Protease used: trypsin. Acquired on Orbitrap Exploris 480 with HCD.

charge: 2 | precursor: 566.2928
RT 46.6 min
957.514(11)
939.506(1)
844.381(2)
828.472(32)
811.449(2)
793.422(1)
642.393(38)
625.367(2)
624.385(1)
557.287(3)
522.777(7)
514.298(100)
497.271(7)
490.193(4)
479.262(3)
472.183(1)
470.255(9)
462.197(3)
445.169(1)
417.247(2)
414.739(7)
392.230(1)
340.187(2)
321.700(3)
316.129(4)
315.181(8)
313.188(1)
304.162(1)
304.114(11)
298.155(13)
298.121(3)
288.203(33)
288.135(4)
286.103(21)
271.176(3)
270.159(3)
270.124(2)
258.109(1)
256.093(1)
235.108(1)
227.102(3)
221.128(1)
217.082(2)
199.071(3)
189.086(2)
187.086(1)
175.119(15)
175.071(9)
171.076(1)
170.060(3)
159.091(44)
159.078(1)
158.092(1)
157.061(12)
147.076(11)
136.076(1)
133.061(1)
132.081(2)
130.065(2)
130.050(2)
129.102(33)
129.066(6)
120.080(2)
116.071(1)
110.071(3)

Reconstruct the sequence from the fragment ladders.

A precursor at m/z 566.2928 with charge 2+ means a neutral mass of 1130.571 Da.

From the C-terminus, the y series, with water plus one proton (19.018) as its origin:
y1 175.119: +156.101 = R
y2 288.203: +113.084 = L/I
y3 417.247: +129.044 = E
y4 514.298: +97.051 = P
y5 642.393: +128.095 = K
y6 828.472: +186.079 = W
y7 957.514: +129.042 = E
Delta mass, final y ion to intact peptide (MH+): 174.06 = maybe S + S

With a proton (1.007) as the starting point, the b ladder from the N-terminus reads:
b2 175.071: +174.064 = maybe S + S
b3 304.114: +129.043 = E
b4 490.193: +186.079 = W
b ion 844.381: +354.188 = a gap of unknown composition
From the final b ion to the whole peptide (MH+ minus water): 269.19 = possibly L/I + R

Result: [gap 174.064]EWKPELR, incomplete where a mass is shown. L stands for leucine or isoleucine, which have the same mass.

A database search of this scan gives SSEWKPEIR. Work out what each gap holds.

Gap 174.064 -> SS (174.064)
Total: 1130.572 Da calculated, 1130.571 Da from the precursor.

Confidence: secure, 99%
Ion assignments:
147.08 a2
157.06 b2-H2O
158.09 y1-NH3
159.09 Imm-W
175.07 b2
175.12 y1
189.09 internal-SE-CO
199.07 internal-SE-H2O
217.08 internal-SE
227.10 internal-PE
271.18 y2-NH3
286.10 b3-H2O
288.14 internal-EW-CO
288.20 y2
298.12 internal-EW-H2O
304.11 b3
313.19 y5-NH3++
315.18 internal-WK
316.13 internal-EW
321.70 y5++
340.19 internal-PEI
414.74 y6++
417.25 y3
462.20 a4
470.26 y7-H2O++
472.18 b4-H2O
479.26 y7++
490.19 b4
497.27 y4-NH3
514.30 y4
522.78 y8++
557.29 precursor-H2O++
624.39 y5-H2O
625.37 y5-NH3
642.39 y5
811.45 y6-NH3
828.47 y6
844.38 b7
939.51 y7-H2O
957.51 y7